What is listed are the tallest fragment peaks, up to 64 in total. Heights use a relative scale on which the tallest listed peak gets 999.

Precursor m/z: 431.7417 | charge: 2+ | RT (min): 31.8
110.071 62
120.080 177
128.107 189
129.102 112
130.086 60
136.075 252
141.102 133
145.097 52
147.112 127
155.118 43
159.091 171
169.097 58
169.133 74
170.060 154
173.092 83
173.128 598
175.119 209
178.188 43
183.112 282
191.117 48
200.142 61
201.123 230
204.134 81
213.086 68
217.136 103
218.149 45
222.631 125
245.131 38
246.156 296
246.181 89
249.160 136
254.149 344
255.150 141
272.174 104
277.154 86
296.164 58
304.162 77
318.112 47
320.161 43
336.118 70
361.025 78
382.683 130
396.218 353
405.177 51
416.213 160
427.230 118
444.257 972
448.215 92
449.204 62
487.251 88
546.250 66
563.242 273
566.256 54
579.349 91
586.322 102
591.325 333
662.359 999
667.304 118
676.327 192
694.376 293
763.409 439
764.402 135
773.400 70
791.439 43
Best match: VTAFPATR
Chance of being right: 99%
Close rivals: none in contention
Monoisotopic mass: 861.4709 Da
Error: -2.3 ppm
Matched intensity: 50%
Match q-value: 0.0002
Source protein: ER membrane protein complex subunit 1 (EMC1, Q8N766)
Assigned peaks:
110.071 62 unknown
120.080 177 imm F
128.107 189 unknown
129.102 112 unknown
130.086 60 unknown
136.075 252 unknown
141.102 133 internal PA-28
145.097 52 internal TA-28
147.112 127 unknown
155.118 43 unknown
159.091 171 unknown
169.097 58 internal PA
169.133 74 unknown
170.060 154 unknown
173.092 83 internal TA
173.128 598 a2
175.119 209 y1
178.188 43 unknown
183.112 282 b2-18
191.117 48 unknown
200.142 61 unknown
201.123 230 b2
204.134 81 unknown
213.086 68 unknown
217.136 103 unknown
218.149 45 unknown
222.631 125 y4(2+)
245.131 38 unknown
246.156 296 unknown
246.181 89 unknown
249.160 136 unknown
254.149 344 b3-18
255.150 141 unknown
272.174 104 unknown
277.154 86 unknown
296.164 58 y5(2+)
304.162 77 unknown
318.112 47 unknown
320.161 43 internal TAF
336.118 70 unknown
361.025 78 unknown
382.683 130 unknown
396.218 353 unknown
405.177 51 unknown
416.213 160 unknown
427.230 118 y4-17
444.257 972 y4
448.215 92 unknown
449.204 62 unknown
487.251 88 unknown
546.250 66 unknown
563.242 273 unknown
566.256 54 unknown
579.349 91 unknown
586.322 102 unknown
591.325 333 y5
662.359 999 y6
667.304 118 unknown
676.327 192 unknown
694.376 293 unknown
763.409 439 y7
764.402 135 unknown
773.400 70 unknown
791.439 43 unknown

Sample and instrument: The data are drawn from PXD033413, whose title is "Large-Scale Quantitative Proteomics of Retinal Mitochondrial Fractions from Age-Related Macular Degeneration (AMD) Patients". Sample origin: Homo sapiens. Sample details: material: retinal pigment epithelium, organelle-enriched fraction; clinical group: early AMD (Minnesota Grading System stage 2). The protease here was trypsin. The instrument used was Orbitrap Fusion Lumos.